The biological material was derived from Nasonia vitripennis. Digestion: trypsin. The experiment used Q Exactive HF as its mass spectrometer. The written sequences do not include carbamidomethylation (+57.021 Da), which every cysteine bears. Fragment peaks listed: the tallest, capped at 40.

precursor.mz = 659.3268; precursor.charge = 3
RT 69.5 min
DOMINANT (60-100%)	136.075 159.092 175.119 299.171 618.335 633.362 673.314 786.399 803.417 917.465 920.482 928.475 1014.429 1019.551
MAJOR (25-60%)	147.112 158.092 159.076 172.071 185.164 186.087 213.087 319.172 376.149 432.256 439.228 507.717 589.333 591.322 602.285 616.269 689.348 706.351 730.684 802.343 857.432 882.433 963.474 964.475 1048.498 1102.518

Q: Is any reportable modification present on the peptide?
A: No reportable modification.

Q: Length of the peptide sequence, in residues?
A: Its length is 19 residues.

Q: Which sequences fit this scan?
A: KSDAEAAIAAMNGQWLGSR - 0.99

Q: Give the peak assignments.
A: y1 +R at 175.119, y3 +GS at 319.172, y4 +L at 432.256, y5 +W at 618.335, y7 +GQ at 803.417, y8 +N at 917.465, y9 +M at 1048.498, b7 at 673.314, b8 +I at 786.399, b9 +A at 857.432, b10 +A at 928.475, y1-17 at 158.092, y10-17 at 1102.518, internal NG at 172.071, Imm-W at 159.092
Further peaks fit a co-eluting peptide: NAIVTIDATPFR, 2+, precursor 659.36. Ions: b2 at 186.087, b3 at 299.171, y5 at 591.322, y6 at 706.351, y8 at 920.482, y9 at 1019.551